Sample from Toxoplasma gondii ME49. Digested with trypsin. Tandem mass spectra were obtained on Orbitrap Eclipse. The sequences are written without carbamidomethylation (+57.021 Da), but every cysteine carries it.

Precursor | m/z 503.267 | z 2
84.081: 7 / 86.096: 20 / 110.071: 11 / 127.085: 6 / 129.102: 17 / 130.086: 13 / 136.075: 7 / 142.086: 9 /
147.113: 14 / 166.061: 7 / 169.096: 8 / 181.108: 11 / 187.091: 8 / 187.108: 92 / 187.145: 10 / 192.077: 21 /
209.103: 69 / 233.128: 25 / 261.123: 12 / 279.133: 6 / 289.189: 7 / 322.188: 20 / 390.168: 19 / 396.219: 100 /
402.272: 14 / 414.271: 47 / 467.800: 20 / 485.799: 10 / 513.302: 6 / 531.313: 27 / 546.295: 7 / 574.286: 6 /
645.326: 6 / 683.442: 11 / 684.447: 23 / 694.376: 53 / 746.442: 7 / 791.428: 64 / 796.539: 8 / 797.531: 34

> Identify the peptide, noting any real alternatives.
DVPYELAAK
Certainty: confident, 99%

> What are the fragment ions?
147.113 y1, 289.189 y3, 402.272 y4, 531.313 y5, 694.376 y6, 791.428 y7, 396.219 y7 2+, 129.102 y1-H2O, 130.086 y1-NH3, 513.302 y5-H2O, 187.108 a2, 233.128 internal PY-CO, 261.123 internal PY, 390.168 internal PYE, 574.286 internal PYELA, 645.326 internal PYELAA, 84.081 immonium K-NH3, 86.096 immonium L/I, 136.075 immonium Y

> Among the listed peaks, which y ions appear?
y1, y3, y4, y5, y6 and y7.